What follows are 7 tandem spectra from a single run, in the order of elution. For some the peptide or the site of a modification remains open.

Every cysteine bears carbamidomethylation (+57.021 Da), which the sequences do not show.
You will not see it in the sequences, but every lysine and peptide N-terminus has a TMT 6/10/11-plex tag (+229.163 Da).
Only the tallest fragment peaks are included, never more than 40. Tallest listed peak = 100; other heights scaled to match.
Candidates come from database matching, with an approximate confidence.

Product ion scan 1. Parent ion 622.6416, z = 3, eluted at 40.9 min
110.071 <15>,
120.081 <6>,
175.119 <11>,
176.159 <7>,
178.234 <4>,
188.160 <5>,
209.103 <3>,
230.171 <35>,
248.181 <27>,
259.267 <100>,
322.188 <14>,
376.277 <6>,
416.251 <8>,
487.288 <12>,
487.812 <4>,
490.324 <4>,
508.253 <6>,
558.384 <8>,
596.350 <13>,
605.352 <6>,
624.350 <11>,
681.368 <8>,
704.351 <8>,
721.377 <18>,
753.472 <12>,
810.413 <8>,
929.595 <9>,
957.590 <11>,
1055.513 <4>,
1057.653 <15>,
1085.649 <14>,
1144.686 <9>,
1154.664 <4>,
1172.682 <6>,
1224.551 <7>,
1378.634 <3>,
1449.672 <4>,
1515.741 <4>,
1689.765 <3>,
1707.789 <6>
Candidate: WAHGEAFDGRGEFR picked at isotope +2
Match probability: 0.99
Also possible: none
Chemical formula: C81[13C]4H119N24[15N]O23
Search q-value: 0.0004
Peak assignments: 110.071 (H immonium); 120.081 (F immonium); 175.119 (y1); 230.171 (intact tag); 322.188 (y2); 416.251 (b1); 487.288 (b2); 508.253 (y4); 596.350 (a3); 624.350 (b3); 681.368 (b4); 704.351 (y6-NH3); 721.377 (y6); 810.413 (b5)

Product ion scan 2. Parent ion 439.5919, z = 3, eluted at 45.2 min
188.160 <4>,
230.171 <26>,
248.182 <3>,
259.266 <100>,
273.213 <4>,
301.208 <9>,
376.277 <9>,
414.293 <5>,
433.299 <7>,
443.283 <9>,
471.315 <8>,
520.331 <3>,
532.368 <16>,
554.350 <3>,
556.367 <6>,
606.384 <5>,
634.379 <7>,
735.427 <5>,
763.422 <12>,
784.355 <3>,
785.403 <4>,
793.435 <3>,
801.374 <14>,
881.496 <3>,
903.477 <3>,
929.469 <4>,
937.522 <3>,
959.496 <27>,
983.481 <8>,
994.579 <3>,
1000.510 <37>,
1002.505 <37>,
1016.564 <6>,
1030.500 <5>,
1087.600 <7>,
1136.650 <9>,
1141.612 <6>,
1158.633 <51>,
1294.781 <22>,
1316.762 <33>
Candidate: ALGYEVGK with a sodium ion in place of a proton (+21.982 Da) (unlocalised)
Match probability: 0.40
Also possible: none of these - 0.60
Peak assignments: 230.171 (intact tag); 273.213 (a1); 301.208 (b1); 376.277 (y1); 414.293 (b2); 433.299 (y2); 471.315 (b3); 532.368 (y3); 606.384 (a4); 634.379 (b4); 785.403 (b5); 903.477 (y6); 1016.564 (y7); 1316.762 (parent)

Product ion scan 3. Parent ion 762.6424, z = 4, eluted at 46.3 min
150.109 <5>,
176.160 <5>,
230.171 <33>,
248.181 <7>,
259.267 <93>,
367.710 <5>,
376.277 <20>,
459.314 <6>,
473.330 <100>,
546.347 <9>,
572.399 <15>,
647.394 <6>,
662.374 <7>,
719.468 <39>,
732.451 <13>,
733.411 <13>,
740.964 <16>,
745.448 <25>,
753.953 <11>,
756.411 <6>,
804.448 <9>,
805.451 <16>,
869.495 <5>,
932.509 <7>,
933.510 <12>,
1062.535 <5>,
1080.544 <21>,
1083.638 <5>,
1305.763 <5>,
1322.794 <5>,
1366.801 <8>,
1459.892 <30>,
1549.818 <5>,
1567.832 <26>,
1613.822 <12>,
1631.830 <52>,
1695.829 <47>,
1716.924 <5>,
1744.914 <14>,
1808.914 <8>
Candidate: MKFHEM[Dioxidation]GQTDLLEATNTSM[Oxidation]K
Match probability: 0.20
Also possible: M[Dioxidation]KFHEMGQTDLLEATNTSM[Oxidation]K - 0.15; none of these - 0.65
Localization is not certain.
Peak assignments (first sequence): 230.171 (intact tag); 376.277 (y1); 459.314 (y2-CH4SO); 546.347 (y3-CH4SO); 647.394 (y4-CH4SO); 1695.829 (b10); 1808.914 (b11)

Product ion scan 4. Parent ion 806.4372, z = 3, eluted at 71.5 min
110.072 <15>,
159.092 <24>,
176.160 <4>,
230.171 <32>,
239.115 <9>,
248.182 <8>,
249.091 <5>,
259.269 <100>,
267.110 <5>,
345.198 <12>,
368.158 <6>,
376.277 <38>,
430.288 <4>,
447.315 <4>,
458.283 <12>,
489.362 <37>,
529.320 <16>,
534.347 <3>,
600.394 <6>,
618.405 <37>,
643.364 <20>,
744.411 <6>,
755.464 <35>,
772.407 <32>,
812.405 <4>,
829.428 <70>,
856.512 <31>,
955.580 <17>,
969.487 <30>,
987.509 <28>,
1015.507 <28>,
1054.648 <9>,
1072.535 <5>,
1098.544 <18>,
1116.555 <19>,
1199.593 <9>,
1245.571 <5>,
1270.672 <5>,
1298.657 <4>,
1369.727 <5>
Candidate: DLANEGWTM[Oxidation]VVVTHEIK picked at isotope +1
Match probability: 0.99
Also possible: none
Chemical formula: C102[13C]8H176N24[15N]2O32S
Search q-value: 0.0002
Peak assignments: 110.072 (H immonium); 159.092 (W immonium); 230.171 (intact tag); 239.115 (int TH); 249.091 (int TM[Oxidation]); 267.110 (int HE); 345.198 (b1); 368.158 (int THE); 376.277 (y1); 430.288 (a2); 458.283 (b2); 489.362 (y2); 529.320 (b3); 600.394 (y3-H2O); 618.405 (y3); 643.364 (b4); 744.411 (a5); 755.464 (y4); 772.407 (b5); 812.405 (b6-NH3); 829.428 (b6); 856.512 (y5); 955.580 (y6); 987.509 (a7); 1015.507 (b7); 1054.648 (y7); 1098.544 (b8-H2O); 1116.555 (b8); 1199.593 (b9-CH4SO); 1245.571 (b9-H2O); 1298.657 (b10-CH4SO)

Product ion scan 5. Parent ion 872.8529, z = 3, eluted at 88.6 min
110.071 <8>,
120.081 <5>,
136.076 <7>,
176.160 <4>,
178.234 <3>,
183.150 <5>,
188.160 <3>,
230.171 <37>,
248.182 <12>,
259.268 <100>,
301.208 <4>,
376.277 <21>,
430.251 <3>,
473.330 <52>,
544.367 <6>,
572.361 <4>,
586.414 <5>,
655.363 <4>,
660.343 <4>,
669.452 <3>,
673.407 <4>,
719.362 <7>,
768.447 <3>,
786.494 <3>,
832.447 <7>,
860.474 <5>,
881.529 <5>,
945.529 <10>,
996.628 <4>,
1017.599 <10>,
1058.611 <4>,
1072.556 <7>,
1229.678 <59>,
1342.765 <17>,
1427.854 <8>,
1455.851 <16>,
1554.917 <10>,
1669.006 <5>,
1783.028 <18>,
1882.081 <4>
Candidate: AETEKPDLIVLDVM[Oxidation]LPK picked at isotope +2
Match probability: 0.99
Also possible: none
Chemical formula: C110[13C]12H207N22[15N]3O34S
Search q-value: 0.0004
Peak assignments: 230.171 (intact tag); 301.208 (b1); 376.277 (y1); 430.251 (b2); 473.330 (y2); 586.414 (y3); 660.343 (b4); 669.452 (y4-CH4SO); 996.628 (y7-CH4SO); 1017.599 (b5); 1229.678 (b7); 1342.765 (b8); 1427.854 (a9); 1455.851 (b9); 1554.917 (b10); 1783.028 (b12)

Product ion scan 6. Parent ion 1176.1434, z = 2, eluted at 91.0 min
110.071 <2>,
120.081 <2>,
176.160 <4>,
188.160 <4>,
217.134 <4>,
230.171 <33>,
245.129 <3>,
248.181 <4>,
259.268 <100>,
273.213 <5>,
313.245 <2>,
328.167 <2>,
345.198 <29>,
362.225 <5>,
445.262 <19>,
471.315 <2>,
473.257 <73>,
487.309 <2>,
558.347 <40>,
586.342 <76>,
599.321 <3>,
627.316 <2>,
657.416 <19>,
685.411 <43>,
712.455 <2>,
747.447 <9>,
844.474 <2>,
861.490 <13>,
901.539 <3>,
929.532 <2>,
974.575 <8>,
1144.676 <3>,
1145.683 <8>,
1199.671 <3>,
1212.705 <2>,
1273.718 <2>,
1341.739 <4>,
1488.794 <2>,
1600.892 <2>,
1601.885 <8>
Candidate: DQLVPFM[Oxidation]EGLLNKEEI picked at isotope +2
Match probability: 0.99
Also possible: none
Chemical formula: C100[13C]8H175N21[15N]2O32S
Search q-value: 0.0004
Peak assignments: 120.081 (F immonium); 217.134 (int PF-CO); 230.171 (intact tag); 245.129 (int PF); 345.198 (b1); 445.262 (a2); 473.257 (b2); 487.309 (int KE); 558.347 (a3); 586.342 (b3); 657.416 (a4); 685.411 (b4); 747.447 (y4); 861.490 (y5); 901.539 (a6); 929.532 (b6); 974.575 (y6); 1144.676 (y8); 1145.683 (y8 iso1); 1273.718 (y9); 1488.794 (b11); 1600.892 (y12-CH4SO); 1601.885 (y12-CH4SO iso1)

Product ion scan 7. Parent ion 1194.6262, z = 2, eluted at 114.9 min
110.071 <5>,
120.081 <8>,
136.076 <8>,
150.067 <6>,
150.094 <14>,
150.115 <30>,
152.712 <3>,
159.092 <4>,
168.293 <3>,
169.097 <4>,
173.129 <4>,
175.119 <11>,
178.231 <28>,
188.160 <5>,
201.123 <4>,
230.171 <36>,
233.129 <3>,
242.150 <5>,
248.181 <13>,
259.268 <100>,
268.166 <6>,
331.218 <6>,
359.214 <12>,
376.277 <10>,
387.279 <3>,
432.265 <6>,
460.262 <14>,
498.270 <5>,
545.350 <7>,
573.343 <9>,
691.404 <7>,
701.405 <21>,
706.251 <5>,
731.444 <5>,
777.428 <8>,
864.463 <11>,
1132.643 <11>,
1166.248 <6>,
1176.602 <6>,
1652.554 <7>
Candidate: ETLQYFEDEILPAFSISR picked at isotope +1
Match probability: 0.90
Also possible: none
Chemical formula: C107[13C]4H168N23[15N]O34
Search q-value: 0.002
Peak assignments: 120.081 (F immonium); 136.076 (Y immonium); 175.119 (y1); 230.171 (intact tag); 331.218 (a1); 359.214 (b1); 432.265 (a2); 460.262 (b2); 545.350 (a3); 573.343 (b3); 701.405 (b4); 777.428 (y7); 864.463 (b5); 1132.643 (y10)

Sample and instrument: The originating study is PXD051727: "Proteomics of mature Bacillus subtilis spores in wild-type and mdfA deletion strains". Sample: Bacillus subtilis PY79. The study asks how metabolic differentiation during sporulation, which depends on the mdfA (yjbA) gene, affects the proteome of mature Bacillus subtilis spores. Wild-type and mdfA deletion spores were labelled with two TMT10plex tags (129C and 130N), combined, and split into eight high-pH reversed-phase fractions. For digestion, trypsin was used. Mass spectrometer used: Orbitrap Fusion.